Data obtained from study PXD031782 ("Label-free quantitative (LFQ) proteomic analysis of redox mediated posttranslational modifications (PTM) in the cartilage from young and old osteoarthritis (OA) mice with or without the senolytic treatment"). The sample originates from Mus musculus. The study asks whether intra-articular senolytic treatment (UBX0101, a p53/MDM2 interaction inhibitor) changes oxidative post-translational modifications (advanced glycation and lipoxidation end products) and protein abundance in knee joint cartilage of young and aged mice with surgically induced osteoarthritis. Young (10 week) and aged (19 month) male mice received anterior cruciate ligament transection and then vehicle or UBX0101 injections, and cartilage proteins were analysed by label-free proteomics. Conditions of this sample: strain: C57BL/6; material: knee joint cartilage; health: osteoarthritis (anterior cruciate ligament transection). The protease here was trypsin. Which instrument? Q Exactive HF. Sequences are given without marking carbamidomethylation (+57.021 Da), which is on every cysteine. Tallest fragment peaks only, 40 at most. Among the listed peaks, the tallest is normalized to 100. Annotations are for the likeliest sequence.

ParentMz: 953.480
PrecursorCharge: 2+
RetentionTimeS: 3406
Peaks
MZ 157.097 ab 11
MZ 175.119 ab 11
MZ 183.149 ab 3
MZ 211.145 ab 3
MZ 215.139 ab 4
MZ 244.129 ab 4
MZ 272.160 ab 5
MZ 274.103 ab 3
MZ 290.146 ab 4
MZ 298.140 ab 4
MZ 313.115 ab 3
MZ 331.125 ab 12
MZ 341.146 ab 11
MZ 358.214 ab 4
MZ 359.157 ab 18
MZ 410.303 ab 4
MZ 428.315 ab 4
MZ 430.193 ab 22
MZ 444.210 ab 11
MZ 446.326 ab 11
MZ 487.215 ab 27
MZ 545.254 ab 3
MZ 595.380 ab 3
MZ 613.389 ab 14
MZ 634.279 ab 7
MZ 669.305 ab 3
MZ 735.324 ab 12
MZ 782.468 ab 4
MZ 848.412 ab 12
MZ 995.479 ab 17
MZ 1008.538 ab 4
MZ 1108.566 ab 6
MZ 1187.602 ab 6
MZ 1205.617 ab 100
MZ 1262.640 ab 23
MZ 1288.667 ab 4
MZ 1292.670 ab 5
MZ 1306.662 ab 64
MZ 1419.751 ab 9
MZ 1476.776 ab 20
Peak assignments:
- y1 +R, 175.119
- y2 +D, 290.146
- y5 +SQE, 634.279
- y6 +T, 735.324
- y7 +L, 848.412
- y8 +F, 995.479
- y9 +L, 1108.566
- y10 +P, 1205.617
- y11 +T, 1306.662
- y12 +I, 1419.751
- y13 +G, 1476.776
- b1 +(+43.01)-L, 157.097
- b2 +S, 244.129
- b3 +D, 359.157
- b4 +A, 430.193
- b5 +G, 487.215
- y10-18, 1187.602
- b3-18, 341.146
- int PL-28, 183.149
- int PL, 211.145
- int IT, 215.139
- int GIT, 272.160
- int SDA, 274.103
- int SDAG, 331.125
- int PLF, 358.214
Rank 1: (+43.01)-LSDAGITPLFLTSQEDR
Estimated confidence: strong
Formula: C82H132N22O30
Backbone bonds with an ion: 14 of 16
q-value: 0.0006
From protein: Collagen alpha-3(VI) chain (Col6a3, E9PWQ3)
Residues: 2530-2546
Species: Mus musculus
Precursor neutral mass: 1904.945 Da
Residues the ladder does not order: S13-E15